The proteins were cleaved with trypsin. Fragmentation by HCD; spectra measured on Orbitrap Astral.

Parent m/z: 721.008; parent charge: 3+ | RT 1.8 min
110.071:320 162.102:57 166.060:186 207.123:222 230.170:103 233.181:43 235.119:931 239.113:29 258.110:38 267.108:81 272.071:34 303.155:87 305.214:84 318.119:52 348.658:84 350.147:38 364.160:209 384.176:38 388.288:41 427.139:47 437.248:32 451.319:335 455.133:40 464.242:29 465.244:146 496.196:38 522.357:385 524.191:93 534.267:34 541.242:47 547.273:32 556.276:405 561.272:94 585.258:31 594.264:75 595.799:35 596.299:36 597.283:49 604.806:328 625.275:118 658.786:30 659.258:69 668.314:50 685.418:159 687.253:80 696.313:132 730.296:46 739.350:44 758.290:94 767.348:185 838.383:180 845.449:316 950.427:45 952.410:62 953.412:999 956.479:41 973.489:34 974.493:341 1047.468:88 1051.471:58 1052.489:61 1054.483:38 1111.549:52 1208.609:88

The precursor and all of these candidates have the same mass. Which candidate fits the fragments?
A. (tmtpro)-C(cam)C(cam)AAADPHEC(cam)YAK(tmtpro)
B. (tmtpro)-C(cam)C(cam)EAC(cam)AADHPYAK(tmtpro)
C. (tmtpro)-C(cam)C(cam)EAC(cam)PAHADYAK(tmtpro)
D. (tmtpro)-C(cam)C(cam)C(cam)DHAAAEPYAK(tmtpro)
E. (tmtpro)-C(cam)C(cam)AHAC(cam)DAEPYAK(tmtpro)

A = (tmtpro)-C(cam)C(cam)AAADPHEC(cam)YAK(tmtpro).

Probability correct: 99%
Peaks accounted for: [(110.071, "immonium H"), (207.123, "int(PH-CO)"), (235.119, "int(PH)"), (239.113, "int(HE-CO)"), (258.110, "int(AAD)"), (267.108, "int(HE)"), (305.214, "intact tag"), (350.147, "int(DPH)"), (364.160, "int(PHE)"), (427.139, "int(HEC(cam))"), (437.248, "a1"), (451.319, "y1"), (465.244, "b1"), (522.357, "y2"), (524.191, "int(PHEC(cam))"), (547.273, "y6-H2O++"), (556.276, "y6++"), (585.258, "b8-H2O++"), (594.264, "b8++"), (595.799, "y7-H2O++"), (596.299, "y7-H2O++ 13C"), (597.283, "a2"), (604.806, "y7++"), (625.275, "b2"), (658.786, "b9++"), (668.314, "a3"), (685.418, "y3"), (687.253, "int(PHEC(cam)Y)"), (696.313, "b3"), (739.350, "a4"), (758.290, "int(PHEC(cam)YA)"), (767.348, "b4"), (838.383, "b5"), (845.449, "y4"), (953.412, "b6"), (956.479, "y5-H2O"), (974.493, "y5"), (1111.549, "y6"), (1208.609, "y7")]